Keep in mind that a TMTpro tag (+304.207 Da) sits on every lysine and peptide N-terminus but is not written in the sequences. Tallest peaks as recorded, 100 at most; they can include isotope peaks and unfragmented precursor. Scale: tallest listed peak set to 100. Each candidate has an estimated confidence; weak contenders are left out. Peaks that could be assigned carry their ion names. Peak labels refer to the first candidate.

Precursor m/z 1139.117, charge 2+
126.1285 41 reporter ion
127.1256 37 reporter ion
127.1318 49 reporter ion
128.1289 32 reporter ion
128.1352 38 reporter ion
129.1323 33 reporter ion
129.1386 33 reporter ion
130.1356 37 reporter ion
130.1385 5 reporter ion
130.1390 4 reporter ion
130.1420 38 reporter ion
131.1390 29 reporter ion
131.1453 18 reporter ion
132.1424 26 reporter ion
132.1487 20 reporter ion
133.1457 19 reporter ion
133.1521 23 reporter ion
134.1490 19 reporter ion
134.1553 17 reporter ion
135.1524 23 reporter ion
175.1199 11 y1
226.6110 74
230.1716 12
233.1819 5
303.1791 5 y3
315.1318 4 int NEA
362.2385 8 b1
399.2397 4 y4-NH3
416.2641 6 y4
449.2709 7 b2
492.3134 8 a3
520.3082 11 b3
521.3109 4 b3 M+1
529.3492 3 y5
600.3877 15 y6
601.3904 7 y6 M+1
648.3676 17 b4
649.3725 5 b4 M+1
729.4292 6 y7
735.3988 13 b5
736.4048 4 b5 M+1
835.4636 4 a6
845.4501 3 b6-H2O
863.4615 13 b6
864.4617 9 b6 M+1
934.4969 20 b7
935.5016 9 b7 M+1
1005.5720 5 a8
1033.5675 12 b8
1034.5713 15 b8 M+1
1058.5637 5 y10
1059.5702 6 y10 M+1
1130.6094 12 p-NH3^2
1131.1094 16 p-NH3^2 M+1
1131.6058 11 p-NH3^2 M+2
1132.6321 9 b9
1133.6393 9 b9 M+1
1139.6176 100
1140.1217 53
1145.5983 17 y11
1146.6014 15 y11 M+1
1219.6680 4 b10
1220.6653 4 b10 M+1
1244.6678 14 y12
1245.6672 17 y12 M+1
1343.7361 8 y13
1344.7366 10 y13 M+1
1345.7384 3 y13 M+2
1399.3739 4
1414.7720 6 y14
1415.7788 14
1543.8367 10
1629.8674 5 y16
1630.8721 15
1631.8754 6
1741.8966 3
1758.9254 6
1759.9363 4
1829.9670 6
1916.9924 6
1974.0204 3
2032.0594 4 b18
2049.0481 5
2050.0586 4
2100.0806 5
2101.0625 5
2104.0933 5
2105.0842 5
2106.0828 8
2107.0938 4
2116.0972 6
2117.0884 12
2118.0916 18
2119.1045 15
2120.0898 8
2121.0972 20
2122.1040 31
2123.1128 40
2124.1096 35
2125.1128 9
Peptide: GSAQSQAVVSSQNEALLGAR
Estimated probability: 0.99
Could also be: none
Modifications: only the fixed ones; Elemental formula: C88[13C]7H162N28[15N]2O34; Theoretical neutral mass: 2276.2045 Da; Intensity explained: 63%; Cleavages seen: 17 of 19; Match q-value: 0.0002; Species: Mus musculus; Precursor neutral mass: 2276.219 Da

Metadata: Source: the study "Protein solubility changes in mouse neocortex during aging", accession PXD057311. Origin (species): Mus musculus. Sample details: run type: fraction series; material: neocortex; fraction: basic pH fraction 54. Protein digestion was performed with trypsin. Instrument and fragmentation method: Orbitrap Exploris 480, HCD.